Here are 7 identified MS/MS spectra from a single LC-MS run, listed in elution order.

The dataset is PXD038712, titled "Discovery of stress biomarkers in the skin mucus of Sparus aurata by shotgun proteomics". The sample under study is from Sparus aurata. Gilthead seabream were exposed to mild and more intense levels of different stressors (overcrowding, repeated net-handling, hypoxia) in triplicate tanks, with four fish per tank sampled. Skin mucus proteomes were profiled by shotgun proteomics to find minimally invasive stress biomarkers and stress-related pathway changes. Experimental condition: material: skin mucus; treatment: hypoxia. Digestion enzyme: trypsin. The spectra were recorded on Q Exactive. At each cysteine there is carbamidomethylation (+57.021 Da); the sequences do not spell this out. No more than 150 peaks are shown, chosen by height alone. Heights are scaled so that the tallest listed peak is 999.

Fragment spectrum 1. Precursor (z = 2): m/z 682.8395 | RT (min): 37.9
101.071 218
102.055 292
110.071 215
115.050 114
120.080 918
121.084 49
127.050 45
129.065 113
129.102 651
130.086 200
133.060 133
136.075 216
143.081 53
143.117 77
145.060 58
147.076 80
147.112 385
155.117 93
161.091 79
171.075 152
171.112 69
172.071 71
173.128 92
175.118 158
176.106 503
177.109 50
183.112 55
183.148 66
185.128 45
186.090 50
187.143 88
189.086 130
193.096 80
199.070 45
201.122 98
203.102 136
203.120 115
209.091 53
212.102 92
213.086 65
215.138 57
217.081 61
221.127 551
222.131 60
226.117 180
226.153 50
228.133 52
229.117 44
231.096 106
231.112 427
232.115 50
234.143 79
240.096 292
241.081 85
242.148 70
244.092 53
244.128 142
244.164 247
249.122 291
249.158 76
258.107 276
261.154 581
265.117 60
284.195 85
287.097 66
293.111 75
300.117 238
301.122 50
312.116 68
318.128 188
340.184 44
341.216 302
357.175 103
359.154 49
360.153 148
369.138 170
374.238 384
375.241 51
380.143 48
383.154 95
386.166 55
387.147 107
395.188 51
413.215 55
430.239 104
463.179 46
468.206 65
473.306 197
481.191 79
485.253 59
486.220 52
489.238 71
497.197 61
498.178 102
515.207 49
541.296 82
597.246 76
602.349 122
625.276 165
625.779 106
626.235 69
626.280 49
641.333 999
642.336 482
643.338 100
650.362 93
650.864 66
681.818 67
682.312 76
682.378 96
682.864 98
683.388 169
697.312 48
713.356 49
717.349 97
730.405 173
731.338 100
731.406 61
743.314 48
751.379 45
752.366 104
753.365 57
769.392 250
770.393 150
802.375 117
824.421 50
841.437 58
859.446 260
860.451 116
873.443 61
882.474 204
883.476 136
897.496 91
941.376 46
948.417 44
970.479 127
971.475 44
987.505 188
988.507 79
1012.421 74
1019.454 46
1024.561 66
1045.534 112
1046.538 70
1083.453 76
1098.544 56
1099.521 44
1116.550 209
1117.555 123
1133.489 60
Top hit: FTEQEQEVINK
Confidence: 0.99
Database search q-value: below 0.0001
Observed mass: 1363.664 Da
Assigned peaks: 101.07 Imm-Q, 102.06 Imm-E, 120.08 Imm-F, 121.08 Imm-F 13C, 129.10 y1-H2O, 130.09 y1-NH3, 147.11 y1, 221.13 a2, 222.13 a2 13C, 231.11 b2-H2O, 232.12 b2-H2O 13C, 244.13 y2-NH3, 249.12 b2, 261.15 y2, 357.18 QEV internal, 359.15 TEQ internal, 360.15 b3-H2O, 369.14 EQE-H2O internal, 374.24 y3, 375.24 y3 13C, 386.17 QEQ internal, 387.15 EQE internal, 473.31 y4, 485.25 y8-H2O²⁺, 486.22 EQEV internal, 515.21 EQEQ internal, 602.35 y5, 730.41 y6, 731.41 y6 13C, 841.44 y7-H2O, 859.45 y7, 860.45 y7 13C, 970.48 y8-NH3, 971.48 y8-NH3 13C, 987.51 y8, 988.51 y8 13C, 1098.54 y9-H2O, 1099.52 y9-NH3, 1116.55 y9, 1117.56 y9 13C

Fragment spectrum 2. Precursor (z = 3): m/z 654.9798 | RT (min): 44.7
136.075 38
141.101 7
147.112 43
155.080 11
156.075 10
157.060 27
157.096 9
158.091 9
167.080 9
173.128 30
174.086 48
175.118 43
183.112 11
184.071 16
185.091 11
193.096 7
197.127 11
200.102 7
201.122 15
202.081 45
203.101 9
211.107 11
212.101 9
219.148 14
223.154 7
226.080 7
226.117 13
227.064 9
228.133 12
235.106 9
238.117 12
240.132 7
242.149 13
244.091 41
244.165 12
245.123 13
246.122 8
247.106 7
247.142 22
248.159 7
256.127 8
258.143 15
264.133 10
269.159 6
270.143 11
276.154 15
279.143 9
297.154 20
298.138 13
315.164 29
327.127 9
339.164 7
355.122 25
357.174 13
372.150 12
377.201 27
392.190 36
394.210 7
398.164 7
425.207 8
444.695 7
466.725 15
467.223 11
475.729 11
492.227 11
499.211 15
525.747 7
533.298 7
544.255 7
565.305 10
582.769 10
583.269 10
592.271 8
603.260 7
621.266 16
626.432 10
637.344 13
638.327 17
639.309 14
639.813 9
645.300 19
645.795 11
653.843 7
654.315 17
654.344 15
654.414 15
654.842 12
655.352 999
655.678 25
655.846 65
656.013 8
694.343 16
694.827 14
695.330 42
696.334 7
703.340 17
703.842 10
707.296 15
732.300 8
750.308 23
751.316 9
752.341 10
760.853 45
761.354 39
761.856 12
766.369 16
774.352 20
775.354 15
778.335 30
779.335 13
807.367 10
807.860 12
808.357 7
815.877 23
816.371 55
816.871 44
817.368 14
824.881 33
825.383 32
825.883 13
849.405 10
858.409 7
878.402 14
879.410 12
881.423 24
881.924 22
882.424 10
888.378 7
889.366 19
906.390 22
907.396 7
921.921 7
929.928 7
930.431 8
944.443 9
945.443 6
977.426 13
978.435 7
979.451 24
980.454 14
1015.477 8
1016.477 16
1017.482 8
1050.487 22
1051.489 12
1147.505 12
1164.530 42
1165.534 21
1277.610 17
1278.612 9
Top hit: NSLQDQLNATKEEDTEK
Confidence: 0.99
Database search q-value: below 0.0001
Observed mass: 1961.918 Da
Assigned peaks: 147.11 y1, 173.13 SL-CO internal, 174.09 a2, 183.11 SL-H2O internal, 184.07 b2-H2O, 201.12 SL internal, 202.08 b2, 228.13 LN internal, 242.15 LQ internal, 244.09 QD internal, 258.14 y2-H2O, 276.15 y2, 297.15 b3-H2O, 298.14 b3-NH3, 315.16 b3, 357.17 LQD internal, 372.15 QDQ internal, 377.20 y3, 425.21 b4-H2O, 492.23 y4, 525.75 y9²⁺, 582.77 y10²⁺, 583.27 y10²⁺ 13C, 603.26 y5-H2O, 621.27 y5, 639.31 y11²⁺, 639.81 y11²⁺ 13C, 694.83 y12-NH3²⁺, 703.34 y12²⁺, 703.84 y12²⁺ 13C, 732.30 y6-H2O, 750.31 y6, 751.32 y6 13C, 752.34 y13-NH3²⁺, 760.85 y13²⁺, 761.35 y13²⁺ 13C, 761.86 y13²⁺ 13C2, 815.88 y14-H2O²⁺, 816.37 y14-NH3²⁺, 816.87 y14-NH3²⁺ 13C, 817.37 y14-NH3²⁺ 13C2, 824.88 y14²⁺, 825.38 y14²⁺ 13C, 825.88 y14²⁺ 13C2, 878.40 y7, 879.41 y7 13C, 881.42 y15²⁺, 881.92 y15²⁺ 13C, 882.42 y15²⁺ 13C2, 979.45 y8, 980.45 y8 13C, 1050.49 y9, 1051.49 y9 13C, 1147.51 y10-NH3, 1164.53 y10, 1165.53 y10 13C, 1277.61 y11, 1278.61 y11 13C

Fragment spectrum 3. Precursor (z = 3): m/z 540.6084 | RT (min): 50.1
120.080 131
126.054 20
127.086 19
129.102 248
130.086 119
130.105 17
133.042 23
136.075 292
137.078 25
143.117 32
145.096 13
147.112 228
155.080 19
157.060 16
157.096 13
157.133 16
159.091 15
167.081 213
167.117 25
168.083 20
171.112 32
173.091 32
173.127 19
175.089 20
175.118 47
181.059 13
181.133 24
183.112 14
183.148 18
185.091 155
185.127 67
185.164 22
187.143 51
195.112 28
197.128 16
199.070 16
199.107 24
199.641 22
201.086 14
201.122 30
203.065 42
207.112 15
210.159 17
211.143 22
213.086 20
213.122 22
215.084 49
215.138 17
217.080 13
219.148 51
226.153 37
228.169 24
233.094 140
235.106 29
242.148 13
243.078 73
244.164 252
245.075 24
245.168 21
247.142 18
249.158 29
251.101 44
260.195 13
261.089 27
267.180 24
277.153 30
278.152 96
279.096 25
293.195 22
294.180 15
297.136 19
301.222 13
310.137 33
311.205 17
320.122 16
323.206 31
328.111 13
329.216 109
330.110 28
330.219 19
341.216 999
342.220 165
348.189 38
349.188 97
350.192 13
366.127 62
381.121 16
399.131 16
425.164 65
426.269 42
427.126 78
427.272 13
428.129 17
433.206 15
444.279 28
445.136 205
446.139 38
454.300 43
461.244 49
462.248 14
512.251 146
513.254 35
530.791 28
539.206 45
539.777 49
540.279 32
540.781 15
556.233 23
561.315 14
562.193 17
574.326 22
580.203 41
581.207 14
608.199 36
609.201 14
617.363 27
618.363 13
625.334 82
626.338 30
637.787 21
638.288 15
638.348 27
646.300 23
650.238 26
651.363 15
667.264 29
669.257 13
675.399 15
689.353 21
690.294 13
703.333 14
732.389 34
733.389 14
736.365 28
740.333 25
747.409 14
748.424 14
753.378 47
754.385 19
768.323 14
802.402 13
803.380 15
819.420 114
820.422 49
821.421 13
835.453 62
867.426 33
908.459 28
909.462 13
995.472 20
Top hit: KVTPPDDNQLYAMK
Confidence: 0.99
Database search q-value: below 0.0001
Observed mass: 1618.803 Da
Assigned peaks: 129.10 y1-H2O, 130.09 y1-NH3, 130.11 y1-H2O 13C, 136.08 Imm-Y, 137.08 Imm-Y 13C, 147.11 y1, 210.16 b2-H2O, 211.14 b2-NH3, 228.17 b2, 278.15 y2, 301.22 a3, 310.14 PPD internal, 311.21 b3-H2O, 328.11 PDD internal, 329.22 b3, 330.22 b3 13C, 348.19 LYA internal, 349.19 y3, 350.19 y3 13C, 425.16 PPDD internal, 426.27 b4, 427.27 b4 13C, 512.25 y4, 513.25 y4 13C, 539.21 PPDDN internal, 625.33 y5, 626.34 y5 13C, 637.79 y11-NH3²⁺, 638.29 y11-NH3²⁺ 13C, 638.35 b6, 646.30 y11²⁺, 667.26 PPDDNQ internal, 736.37 y6-NH3, 753.38 b7, 754.39 b7 13C, 995.47 b9
Looks chimeric with: EMSDYIPPK (2+, m/z 540.26): 244.16 y2, 261.09 b2, 341.22 y3, 454.30 y4, 617.36 y5, 732.39 y6, 819.42 y7

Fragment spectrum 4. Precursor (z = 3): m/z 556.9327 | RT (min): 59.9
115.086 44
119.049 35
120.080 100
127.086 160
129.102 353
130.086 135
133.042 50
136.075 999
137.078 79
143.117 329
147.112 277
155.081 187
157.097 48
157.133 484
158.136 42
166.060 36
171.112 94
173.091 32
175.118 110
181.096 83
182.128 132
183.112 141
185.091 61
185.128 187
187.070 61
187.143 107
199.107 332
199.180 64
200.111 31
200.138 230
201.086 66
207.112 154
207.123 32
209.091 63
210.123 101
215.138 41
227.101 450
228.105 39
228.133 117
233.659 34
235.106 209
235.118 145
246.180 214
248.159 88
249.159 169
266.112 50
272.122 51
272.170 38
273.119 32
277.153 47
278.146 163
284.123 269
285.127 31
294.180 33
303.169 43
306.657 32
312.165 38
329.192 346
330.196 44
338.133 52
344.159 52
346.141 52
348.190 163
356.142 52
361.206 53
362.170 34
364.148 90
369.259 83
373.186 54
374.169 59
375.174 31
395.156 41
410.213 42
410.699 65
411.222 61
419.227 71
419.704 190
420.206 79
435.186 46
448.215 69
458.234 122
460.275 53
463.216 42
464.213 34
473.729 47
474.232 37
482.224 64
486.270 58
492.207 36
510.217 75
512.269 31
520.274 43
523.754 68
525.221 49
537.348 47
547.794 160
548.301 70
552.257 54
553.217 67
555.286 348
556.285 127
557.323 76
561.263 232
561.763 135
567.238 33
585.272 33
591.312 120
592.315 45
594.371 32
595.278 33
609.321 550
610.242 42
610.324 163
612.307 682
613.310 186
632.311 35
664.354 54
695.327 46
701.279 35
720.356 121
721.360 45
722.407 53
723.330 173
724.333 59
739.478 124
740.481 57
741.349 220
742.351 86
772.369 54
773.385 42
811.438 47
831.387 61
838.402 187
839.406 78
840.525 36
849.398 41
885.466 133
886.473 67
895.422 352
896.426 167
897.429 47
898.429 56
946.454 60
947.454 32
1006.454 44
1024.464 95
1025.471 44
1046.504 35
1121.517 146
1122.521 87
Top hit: GLPHSACPEEMVDVK
Confidence: 0.90
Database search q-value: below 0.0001
Observed mass: 1667.776 Da
Assigned peaks: 129.10 y1-H2O, 130.09 y1-NH3, 133.04 Imm-C(cam), 143.12 a2, 147.11 y1, 171.11 b2, 246.18 y2, 361.21 y3, 460.28 y4, 473.73 y8²⁺, 474.23 y8²⁺ 13C, 591.31 y5, 592.32 y5 13C, 720.36 y6, 721.36 y6 13C, 831.39 y7-H2O, 849.40 y7, 946.45 y8, 947.45 y8 13C

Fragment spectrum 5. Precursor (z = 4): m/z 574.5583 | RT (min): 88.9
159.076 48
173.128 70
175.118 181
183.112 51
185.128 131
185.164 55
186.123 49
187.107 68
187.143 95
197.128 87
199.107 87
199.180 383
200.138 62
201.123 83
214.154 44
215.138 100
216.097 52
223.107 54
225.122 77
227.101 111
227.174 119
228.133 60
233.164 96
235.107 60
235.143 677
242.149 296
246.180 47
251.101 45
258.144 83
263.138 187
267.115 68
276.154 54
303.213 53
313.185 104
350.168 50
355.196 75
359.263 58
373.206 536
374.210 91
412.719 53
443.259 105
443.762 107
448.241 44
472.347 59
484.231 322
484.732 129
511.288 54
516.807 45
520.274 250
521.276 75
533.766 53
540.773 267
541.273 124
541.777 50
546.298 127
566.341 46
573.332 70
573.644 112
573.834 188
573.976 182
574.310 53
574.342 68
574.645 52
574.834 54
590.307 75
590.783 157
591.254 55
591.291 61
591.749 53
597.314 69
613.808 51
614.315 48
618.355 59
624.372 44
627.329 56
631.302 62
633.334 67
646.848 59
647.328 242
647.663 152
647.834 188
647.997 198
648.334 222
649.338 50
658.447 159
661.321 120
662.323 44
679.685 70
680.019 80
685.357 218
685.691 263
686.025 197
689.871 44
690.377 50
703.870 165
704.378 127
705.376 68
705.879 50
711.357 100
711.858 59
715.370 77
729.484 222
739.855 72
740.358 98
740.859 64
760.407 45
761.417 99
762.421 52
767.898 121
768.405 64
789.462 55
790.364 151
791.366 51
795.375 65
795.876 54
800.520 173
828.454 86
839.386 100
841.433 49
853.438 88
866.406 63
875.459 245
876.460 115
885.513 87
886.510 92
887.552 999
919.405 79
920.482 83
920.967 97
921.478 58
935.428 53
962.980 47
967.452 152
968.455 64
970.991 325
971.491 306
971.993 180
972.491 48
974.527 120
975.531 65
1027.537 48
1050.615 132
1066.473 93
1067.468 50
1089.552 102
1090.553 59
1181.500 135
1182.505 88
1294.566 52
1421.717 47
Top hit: GAIITNIRTEHDVNIQFPEK
Confidence: 0.99
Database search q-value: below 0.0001
Observed mass: 2294.204 Da
Assigned peaks: 187.11 y3²⁺, 214.15 a3, 242.15 b3, 258.14 y2-H2O, 276.15 y2, 355.20 y3-H2O, 373.21 y3, 374.21 y3 13C, 520.27 y4, 521.28 y4 13C, 613.81 y10²⁺, 614.32 y10²⁺ 13C, 631.30 y5-NH3, 685.36 y17³⁺, 685.69 y17³⁺ 13C, 686.03 y17³⁺ 13C2, 761.42 y6, 762.42 y6 13C, 767.90 b14²⁺, 768.41 b14²⁺ 13C, 875.46 y7, 876.46 y7 13C, 970.99 y16²⁺, 971.49 y16²⁺ 13C, 971.99 y16²⁺ 13C2, 972.49 y16²⁺ 13C3, 974.53 y8, 975.53 y8 13C, 1027.54 y17²⁺, 1089.55 y9, 1090.55 y9 13C

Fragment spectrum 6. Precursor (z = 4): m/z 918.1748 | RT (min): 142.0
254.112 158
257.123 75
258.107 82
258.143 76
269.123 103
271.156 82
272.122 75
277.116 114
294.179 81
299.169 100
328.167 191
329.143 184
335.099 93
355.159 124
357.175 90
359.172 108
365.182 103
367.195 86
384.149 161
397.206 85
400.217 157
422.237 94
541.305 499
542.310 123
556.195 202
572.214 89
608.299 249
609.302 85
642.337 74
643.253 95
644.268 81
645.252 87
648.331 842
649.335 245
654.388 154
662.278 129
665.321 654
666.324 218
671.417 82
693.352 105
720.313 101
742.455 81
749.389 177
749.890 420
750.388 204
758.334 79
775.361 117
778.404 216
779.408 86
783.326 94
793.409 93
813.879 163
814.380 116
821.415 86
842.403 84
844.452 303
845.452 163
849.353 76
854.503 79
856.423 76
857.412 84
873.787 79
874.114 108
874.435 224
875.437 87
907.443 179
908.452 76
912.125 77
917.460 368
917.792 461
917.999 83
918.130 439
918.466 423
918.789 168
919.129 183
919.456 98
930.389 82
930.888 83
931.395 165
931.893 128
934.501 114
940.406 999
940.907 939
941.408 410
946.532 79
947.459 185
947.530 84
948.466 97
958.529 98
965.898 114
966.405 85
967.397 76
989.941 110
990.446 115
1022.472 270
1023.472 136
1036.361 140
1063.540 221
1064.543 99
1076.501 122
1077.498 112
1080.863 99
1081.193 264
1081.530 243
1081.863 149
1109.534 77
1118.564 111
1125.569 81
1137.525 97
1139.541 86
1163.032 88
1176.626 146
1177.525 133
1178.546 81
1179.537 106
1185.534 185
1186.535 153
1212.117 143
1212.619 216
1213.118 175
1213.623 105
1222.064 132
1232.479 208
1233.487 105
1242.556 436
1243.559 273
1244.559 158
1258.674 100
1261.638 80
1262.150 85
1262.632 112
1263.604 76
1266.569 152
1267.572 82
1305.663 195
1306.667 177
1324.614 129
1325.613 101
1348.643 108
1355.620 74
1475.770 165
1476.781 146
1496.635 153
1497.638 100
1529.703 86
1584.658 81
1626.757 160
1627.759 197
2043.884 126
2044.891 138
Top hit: SSCLESGRLFEDDSFEALPSSLGYDELGPNSYK
Confidence: 0.90
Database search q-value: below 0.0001
Observed mass: 3668.670 Da
Assigned peaks: 254.11 PSS-H2O internal, 258.14 SLG internal, 269.12 GPN internal, 272.12 PSS internal, 335.10 b3, 397.21 y3, 608.30 y5, 609.30 y5 13C, 665.32 y6, 666.32 y6 13C, 778.40 y7, 779.41 y7 13C, 783.33 b14-H2O²⁺, 813.88 y15²⁺, 814.38 y15²⁺ 13C, 907.44 y8, 908.45 y8 13C, 930.39 b16²⁺, 930.89 b16²⁺ 13C, 931.40 b16²⁺ 13C2, 931.89 b16²⁺ 13C3, 965.90 b17²⁺, 966.41 b17²⁺ 13C, 1022.47 y9, 1023.47 y9 13C, 1109.53 a10, 1137.53 b10, 1185.53 y10, 1186.54 y10 13C, 1242.56 y11, 1243.56 y11 13C, 1244.56 y11 13C2, 1266.57 b11, 1267.57 b11 13C, 1496.64 b13, 1497.64 b13 13C, 1529.70 y14, 1626.76 y15, 1627.76 y15 13C, 2043.88 b18, 2044.89 b18 13C

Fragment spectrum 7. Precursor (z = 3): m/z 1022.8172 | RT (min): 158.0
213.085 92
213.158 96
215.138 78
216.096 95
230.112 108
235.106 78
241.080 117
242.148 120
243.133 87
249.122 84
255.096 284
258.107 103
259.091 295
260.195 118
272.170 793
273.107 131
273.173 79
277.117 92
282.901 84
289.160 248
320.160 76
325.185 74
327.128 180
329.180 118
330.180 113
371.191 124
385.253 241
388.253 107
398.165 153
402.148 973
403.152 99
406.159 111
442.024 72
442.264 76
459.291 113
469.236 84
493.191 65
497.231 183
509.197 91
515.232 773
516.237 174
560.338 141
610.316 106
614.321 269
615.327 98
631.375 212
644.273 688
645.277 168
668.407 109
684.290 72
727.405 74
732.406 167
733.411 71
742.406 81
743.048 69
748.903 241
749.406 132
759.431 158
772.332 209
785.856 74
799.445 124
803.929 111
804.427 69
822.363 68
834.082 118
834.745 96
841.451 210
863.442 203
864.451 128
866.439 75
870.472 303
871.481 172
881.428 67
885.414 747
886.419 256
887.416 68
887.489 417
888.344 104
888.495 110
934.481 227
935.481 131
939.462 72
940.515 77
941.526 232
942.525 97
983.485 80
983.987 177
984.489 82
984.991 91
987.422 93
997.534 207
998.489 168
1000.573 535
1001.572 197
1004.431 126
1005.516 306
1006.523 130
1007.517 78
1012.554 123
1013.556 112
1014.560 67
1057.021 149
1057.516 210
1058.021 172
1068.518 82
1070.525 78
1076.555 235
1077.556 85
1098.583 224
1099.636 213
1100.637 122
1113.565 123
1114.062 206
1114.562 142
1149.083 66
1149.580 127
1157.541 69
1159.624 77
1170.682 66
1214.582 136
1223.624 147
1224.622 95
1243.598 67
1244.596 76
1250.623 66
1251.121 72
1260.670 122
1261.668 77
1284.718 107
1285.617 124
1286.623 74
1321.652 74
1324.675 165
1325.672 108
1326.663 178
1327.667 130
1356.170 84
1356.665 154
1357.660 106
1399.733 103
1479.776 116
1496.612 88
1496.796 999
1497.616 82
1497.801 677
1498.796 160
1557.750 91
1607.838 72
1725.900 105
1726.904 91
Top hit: SLDM[Oxidation]DGNGVVSFEEFVTFAAAMTM[Oxidation]VLPR
Confidence: 0.90
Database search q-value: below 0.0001
Observed mass: 3065.430 Da
Assigned peaks: 272.17 y2, 273.17 y2 13C, 385.25 y3, 668.41 y6-CH4SO, 732.41 y6, 733.41 y6 13C, 799.45 y7-CH4SO, 863.44 y7, 864.45 y7 13C, 888.34 b9-NH3, 934.48 y8, 935.48 y8 13C, 941.53 y9-CH4SO, 942.53 y9-CH4SO 13C, 1004.43 b10, 1005.52 y9, 1006.52 y9 13C, 1012.55 y10-CH4SO, 1013.56 y10-CH4SO 13C, 1014.56 y10-CH4SO 13C2, 1076.56 y10, 1077.56 y10 13C, 1159.62 y11-CH4SO, 1223.62 y11, 1224.62 y11 13C, 1260.67 y12-CH4SO, 1261.67 y12-CH4SO 13C, 1324.68 y12, 1325.67 y12 13C, 1496.61 b14, 1497.62 b14 13C